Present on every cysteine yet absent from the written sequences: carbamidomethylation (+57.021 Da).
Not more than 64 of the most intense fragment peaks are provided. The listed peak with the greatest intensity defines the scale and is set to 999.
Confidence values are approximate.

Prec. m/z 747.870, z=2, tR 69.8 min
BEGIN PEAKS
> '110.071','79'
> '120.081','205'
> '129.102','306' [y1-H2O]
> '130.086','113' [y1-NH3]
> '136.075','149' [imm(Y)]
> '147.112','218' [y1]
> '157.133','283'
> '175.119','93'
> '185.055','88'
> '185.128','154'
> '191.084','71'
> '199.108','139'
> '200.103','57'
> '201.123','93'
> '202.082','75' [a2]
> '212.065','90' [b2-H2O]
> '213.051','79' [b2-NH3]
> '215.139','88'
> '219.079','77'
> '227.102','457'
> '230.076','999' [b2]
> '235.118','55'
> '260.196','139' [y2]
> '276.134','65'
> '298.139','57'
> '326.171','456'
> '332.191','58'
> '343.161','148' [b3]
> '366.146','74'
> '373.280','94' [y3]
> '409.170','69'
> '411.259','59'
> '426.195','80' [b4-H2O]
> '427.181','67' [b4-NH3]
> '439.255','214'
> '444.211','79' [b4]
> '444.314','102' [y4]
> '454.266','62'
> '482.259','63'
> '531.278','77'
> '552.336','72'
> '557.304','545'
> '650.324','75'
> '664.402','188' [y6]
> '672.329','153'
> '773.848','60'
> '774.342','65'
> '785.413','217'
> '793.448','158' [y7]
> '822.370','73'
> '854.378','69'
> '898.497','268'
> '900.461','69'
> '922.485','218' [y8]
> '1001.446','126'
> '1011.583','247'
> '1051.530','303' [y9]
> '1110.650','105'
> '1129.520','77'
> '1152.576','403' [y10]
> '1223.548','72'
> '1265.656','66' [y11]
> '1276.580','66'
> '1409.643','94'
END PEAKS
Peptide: DNLTEEEGYALLK
Reliability: 99%
Bonds covered: 10 of 12; From protein: Proteasome subunit beta (100116234, A0A7M7GBC3); Taxon: Nasonia vitripennis; Order not fixed by the main ion series: D1-N2, G8-Y9

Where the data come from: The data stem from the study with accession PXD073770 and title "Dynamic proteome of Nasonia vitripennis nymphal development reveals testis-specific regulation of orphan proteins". The sample material stems from Nasonia vitripennis. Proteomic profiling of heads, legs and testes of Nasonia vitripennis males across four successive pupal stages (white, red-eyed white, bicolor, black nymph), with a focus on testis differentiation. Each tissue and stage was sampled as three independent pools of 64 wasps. Cleaved with trypsin. The experiment used Q Exactive HF as its mass spectrometer.